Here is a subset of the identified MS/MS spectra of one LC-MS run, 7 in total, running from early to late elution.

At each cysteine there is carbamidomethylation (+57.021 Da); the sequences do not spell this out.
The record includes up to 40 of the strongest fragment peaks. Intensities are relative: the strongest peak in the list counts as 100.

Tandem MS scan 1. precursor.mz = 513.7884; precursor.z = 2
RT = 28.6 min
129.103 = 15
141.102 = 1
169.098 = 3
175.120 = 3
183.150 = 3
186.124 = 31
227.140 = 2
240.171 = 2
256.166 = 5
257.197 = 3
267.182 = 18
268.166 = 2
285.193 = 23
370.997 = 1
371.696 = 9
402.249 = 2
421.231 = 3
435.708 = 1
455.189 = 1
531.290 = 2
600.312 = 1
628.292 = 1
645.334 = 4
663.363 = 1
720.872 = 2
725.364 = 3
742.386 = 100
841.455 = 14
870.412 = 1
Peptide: GKVPNENIR 0.99
PTMs: none | Calculated mass: 1025.5618 Da | Mass error: +0.4 ppm | Observed mass: 1025.562 Da
Explained peaks:
  169.098 b2-NH3
  175.120 y1
  186.124 b2
  257.197 a3
  267.182 b3-H2O
  268.166 b3-NH3
  285.193 b3
  371.696 y6^2
  402.249 y3
  421.231 y7^2
  455.189 int. PNEN
  531.290 y4
  645.334 y5
  725.364 y6-NH3
  742.386 y6
  841.455 y7

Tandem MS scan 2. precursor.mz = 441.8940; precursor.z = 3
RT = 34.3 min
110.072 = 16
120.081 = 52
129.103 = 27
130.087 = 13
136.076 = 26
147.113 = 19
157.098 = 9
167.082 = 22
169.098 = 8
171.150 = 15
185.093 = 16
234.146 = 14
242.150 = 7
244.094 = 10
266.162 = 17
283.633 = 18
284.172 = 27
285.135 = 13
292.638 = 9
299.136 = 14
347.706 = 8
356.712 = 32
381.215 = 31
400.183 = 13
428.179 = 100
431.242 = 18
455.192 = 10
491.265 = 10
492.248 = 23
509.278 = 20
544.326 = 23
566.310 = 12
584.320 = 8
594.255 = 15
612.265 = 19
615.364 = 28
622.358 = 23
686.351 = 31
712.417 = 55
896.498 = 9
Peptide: PSNEPSPALFHK 0.99
PTMs: none | Calculated mass: 1322.6619 Da | Mass error: -1.3 ppm | Observed mass: 1322.660 Da
Explained peaks:
  110.072 imm H
  120.081 imm F
  129.103 y1-H2O
  130.087 y1-NH3
  147.113 y1
  157.098 a2
  167.082 b2-H2O
  169.098 int. PA
  185.093 b2
  244.094 int. NE
  266.162 y2-H2O
  284.172 y2
  285.135 int. FH
  299.136 b3
  356.712 y6^2
  400.183 a4
  428.179 b4
  431.242 y3
  544.326 y4
  566.310 int. PALFH
  594.255 b6-H2O
  612.265 b6
  615.364 y5
  712.417 y6
  896.498 y8

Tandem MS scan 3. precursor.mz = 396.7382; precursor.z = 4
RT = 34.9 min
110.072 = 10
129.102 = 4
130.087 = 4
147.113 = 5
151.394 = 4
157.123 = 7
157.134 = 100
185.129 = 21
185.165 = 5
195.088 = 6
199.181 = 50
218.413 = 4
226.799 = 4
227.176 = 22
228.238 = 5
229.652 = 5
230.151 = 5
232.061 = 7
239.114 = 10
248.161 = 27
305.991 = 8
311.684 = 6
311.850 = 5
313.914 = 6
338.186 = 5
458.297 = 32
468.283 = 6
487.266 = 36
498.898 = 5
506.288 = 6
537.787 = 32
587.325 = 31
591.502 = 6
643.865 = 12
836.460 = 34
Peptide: AILLVTHGPSHPITK 0.99
PTMs: none | Calculated mass: 1582.9195 Da | Mass error: +2.6 ppm | Observed mass: 1582.924 Da
Explained peaks:
  110.072 imm H
  129.102 y1-H2O
  130.087 y1-NH3
  147.113 y1
  157.134 a2
  185.129 b2
  195.088 int. HG
  199.181 int. IL-CO
  227.176 int. IL
  229.652 y4^2
  230.151 y2-H2O
  239.114 int. TH
  248.161 y2
  338.186 int. VTH
  458.297 y4
  487.266 y9^2
  537.787 y10^2
  587.325 y11^2
  643.865 y12^2
  836.460 y8

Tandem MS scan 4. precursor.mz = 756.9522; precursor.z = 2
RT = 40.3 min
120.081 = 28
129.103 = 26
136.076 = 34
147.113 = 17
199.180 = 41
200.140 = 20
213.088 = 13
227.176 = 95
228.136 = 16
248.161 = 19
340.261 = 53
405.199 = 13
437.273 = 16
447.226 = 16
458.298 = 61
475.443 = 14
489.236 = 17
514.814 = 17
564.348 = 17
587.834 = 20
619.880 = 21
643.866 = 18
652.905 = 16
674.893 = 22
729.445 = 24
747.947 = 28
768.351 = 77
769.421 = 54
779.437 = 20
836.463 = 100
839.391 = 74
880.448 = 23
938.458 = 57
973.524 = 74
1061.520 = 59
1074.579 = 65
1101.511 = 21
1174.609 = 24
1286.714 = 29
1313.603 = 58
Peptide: ILLVTHGPSHPITK 0.99
PTMs: none | Calculated mass: 1511.8824 Da | Mass error: +4.9 ppm | Observed mass: 1511.890 Da
Explained peaks:
  129.103 y1-H2O
  147.113 y1
  199.180 a2
  227.176 b2
  248.161 y2
  340.261 b3
  458.298 y4
  643.866 y12^2
  674.893 b13-H2O^2
  747.947 parent-H2O^2
  779.437 y7
  836.463 y8
  973.524 y9
  1074.579 y10
  1286.714 y12

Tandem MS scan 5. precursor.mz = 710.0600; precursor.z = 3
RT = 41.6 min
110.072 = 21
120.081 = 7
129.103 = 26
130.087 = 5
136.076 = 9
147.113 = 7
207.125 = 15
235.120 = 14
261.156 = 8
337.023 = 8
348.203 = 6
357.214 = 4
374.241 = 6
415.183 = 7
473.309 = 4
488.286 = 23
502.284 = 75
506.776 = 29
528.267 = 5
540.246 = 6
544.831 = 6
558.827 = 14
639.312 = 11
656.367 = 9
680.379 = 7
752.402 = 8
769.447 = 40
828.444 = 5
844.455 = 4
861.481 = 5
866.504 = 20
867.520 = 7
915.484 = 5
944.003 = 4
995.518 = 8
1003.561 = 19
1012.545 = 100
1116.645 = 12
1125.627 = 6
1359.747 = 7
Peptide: KLDGEIIPHIPANQEVLNK 0.90
PTMs: none | Calculated mass: 2127.1688 Da | Mass error: -5.0 ppm | Observed mass: 2127.158 Da
Explained peaks:
  110.072 imm H
  129.103 y1-H2O
  130.087 y1-NH3
  147.113 y1
  207.125 int. PH-CO
  235.120 int. PH
  261.156 y2
  348.203 int. IPH
  357.214 b3
  374.241 y3
  415.183 int. LDGE
  473.309 y4
  502.284 b9^2
  506.776 y9^2
  540.246 int. PANQE
  558.827 b10^2
  639.312 int. PANQEV
  656.367 b6
  680.379 y12^2
  769.447 b7
  828.444 b15^2
  844.455 y7
  866.504 b8
  915.484 y8
  944.003 y17^2
  995.518 y9-NH3
  1003.561 b9
  1012.545 y9
  1116.645 b10
  1125.627 y10
  1359.747 y12

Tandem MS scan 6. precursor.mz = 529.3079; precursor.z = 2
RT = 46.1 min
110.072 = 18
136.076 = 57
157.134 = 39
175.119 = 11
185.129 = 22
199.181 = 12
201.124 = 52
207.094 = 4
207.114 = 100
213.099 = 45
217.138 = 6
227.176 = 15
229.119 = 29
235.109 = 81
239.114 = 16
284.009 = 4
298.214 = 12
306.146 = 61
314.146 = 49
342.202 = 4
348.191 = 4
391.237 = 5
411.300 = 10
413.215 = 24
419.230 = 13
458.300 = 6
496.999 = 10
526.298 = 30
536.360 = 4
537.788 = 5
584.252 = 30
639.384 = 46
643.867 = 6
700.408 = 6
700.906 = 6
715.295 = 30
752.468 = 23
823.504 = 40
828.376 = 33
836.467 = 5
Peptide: AYAILLVTHG 0.99
PTMs: none | Calculated mass: 1056.5968 Da | Mass error: +4.2 ppm | Observed mass: 1056.601 Da
Explained peaks:
  110.072 imm H
  136.076 imm Y
  157.134 int. AI-CO
  185.129 int. AI
  199.181 int. IL-CO
  201.124 int. VT
  207.114 a2
  213.099 y2
  227.176 int. IL
  235.109 b2
  239.114 int. TH
  298.214 int. AIL
  306.146 b3
  314.146 y3
  348.191 int. YAI
  391.237 a4
  411.300 int. AILL
  413.215 y4
  419.230 b4
  526.298 y5
  639.384 y6
  752.468 y7
  823.504 y8

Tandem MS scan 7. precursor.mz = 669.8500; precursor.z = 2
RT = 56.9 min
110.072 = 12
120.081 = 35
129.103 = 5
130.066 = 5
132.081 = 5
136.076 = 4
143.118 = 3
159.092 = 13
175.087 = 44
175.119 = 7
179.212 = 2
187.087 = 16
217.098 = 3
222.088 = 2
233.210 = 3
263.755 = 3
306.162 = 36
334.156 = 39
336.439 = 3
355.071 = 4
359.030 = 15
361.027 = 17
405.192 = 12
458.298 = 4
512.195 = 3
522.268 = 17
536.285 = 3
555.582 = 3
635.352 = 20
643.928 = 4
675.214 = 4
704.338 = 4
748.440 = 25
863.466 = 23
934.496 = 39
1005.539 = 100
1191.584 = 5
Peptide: FWAADIIFAER 0.99
PTMs: none | Calculated mass: 1337.6768 Da | Mass error: +6.4 ppm | Observed mass: 1337.685 Da
Explained peaks:
  120.081 imm F
  159.092 imm W
  175.119 y1
  306.162 a2
  334.156 b2
  405.192 b3
  522.268 y4
  635.352 y5
  704.338 b6
  748.440 y6
  863.466 y7
  934.496 y8
  1005.539 y9

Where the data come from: Biological source: Homo sapiens. The peptide ions were fragmented by HCD.